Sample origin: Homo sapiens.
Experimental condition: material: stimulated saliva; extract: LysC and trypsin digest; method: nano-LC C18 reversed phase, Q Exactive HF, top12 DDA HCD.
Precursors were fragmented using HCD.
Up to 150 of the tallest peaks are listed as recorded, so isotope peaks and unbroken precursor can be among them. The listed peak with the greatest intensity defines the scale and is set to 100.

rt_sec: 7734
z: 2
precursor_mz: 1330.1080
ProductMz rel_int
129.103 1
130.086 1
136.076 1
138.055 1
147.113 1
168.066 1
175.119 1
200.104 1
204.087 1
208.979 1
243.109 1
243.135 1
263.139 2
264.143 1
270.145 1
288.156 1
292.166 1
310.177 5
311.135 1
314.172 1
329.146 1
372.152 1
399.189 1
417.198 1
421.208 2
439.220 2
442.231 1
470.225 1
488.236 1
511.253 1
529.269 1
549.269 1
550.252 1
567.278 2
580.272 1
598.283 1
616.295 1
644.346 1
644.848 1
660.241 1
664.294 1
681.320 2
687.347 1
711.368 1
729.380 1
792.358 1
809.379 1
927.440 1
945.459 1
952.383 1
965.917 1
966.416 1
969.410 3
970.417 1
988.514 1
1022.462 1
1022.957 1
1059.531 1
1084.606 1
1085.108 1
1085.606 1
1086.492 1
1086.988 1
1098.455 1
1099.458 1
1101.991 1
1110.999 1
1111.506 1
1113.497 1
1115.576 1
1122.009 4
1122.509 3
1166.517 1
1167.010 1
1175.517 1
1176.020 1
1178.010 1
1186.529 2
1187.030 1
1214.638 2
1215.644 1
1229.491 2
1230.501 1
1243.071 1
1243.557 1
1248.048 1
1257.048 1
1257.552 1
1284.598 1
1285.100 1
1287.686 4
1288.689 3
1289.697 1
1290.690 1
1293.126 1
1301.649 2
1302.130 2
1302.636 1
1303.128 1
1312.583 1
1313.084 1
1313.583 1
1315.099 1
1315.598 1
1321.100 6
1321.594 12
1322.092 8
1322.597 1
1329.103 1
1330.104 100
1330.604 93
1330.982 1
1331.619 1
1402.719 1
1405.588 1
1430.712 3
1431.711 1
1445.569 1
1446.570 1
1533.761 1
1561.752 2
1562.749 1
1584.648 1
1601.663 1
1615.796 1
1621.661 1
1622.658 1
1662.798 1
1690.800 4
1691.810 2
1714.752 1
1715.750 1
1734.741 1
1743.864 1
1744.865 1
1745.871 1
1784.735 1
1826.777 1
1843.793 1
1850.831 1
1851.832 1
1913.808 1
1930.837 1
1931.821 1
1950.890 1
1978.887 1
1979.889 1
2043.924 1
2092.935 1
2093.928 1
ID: SSIEAQLSELRSEMEC(cam)QNQEYK (99%)
Molecular formula: C108H175N31O43S2
Share of listed intensity explained: 89%
Bond coverage: 19 of 21
Organism: Homo sapiens
Observed mass: 2658.201 Da
Peaks accounted for: 129.10 (y1-H2O) | 130.09 (y1-NH3) | 136.08 (Imm-Y) | 147.11 (y1) | 200.10 (AQ internal) | 243.11 (QN internal) | 243.14 (IE internal) | 270.15 (b3-H2O) | 288.16 (b3) | 292.17 (y2-H2O) | 310.18 (y2) | 311.14 (EAQ-H2O internal) | 314.17 (IEA internal) | 329.15 (EAQ internal) | 372.15 (NQE internal) | 399.19 (b4-H2O) | 417.20 (b4) | 421.21 (y3-H2O) | 439.22 (y3) | 442.23 (IEAQ internal) | 470.23 (b5-H2O) | 488.24 (b5) | 549.27 (y4-H2O) | 550.25 (y4-NH3) | 567.28 (y4) | 598.28 (b6-H2O) | 616.30 (b6) | 664.29 (y5-NH3) | 681.32 (y5) | 711.37 (b7-H2O) | 729.38 (b7) | 792.36 (y6-NH3) | 809.38 (y6) | 927.44 (b9-H2O) | 945.46 (b9) | 952.38 (y7-NH3) | 965.92 (y15 2+) | 966.42 (y15 2+ isotope) | 969.41 (y7) | 970.42 (y7 isotope) | 1022.46 (y16 2+) | 1022.96 (y16 2+ isotope) | 1086.49 (y17 2+) | 1086.99 (y17 2+ isotope) | 1098.46 (y8) | 1099.46 (y8 isotope) | 1101.99 (b19-H2O 2+) | 1111.00 (b19 2+) | 1111.51 (b19 2+ isotope) | 1113.50 (y18-NH3 2+) | 1122.01 (y18 2+) | 1122.51 (y18 2+ isotope) | 1166.52 (b20-H2O 2+) | 1167.01 (b20-H2O 2+ isotope) | 1175.52 (b20 2+) | 1176.02 (b20 2+ isotope) | 1178.01 (y19-NH3 2+) | 1186.53 (y19 2+) | 1187.03 (y19 2+ isotope) | 1214.64 (b11) | 1215.64 (b11 isotope) | 1229.49 (y9) | 1230.50 (y9 isotope) | 1243.07 (y20 2+) | 1248.05 (b21-H2O 2+) | 1257.05 (b21 2+) | 1257.55 (b21 2+ isotope) | 1321.10 (prec-H2O 2+) | 1321.59 (prec-NH3 2+) | 1322.09 (prec-NH3 2+ isotope) | 1322.60 (prec-NH3 2+ 2nd isotope) | 1330.10 (prec 2+) | 1330.60 (prec 2+ isotope) | 1402.72 (a13) | 1430.71 (b13) | 1431.71 (b13 isotope) | 1445.57 (y11) | 1446.57 (y11 isotope) | 1533.76 (a14) | 1561.75 (b14) | 1562.75 (b14 isotope) | 1584.65 (y12-NH3) | 1601.66 (y12) | 1662.80 (a15) | 1690.80 (b15) | 1691.81 (b15 isotope) | 1714.75 (y13) | 1715.75 (y13 isotope) | 1826.78 (y14-NH3) | 1843.79 (y14) | 1850.83 (b16) | 1851.83 (b16 isotope) | 1913.81 (y15-NH3) | 1930.84 (y15) | 1950.89 (a17) | 1978.89 (b17) | 1979.89 (b17 isotope) | 2043.92 (y16) | 2092.94 (b18) | 2093.93 (b18 isotope)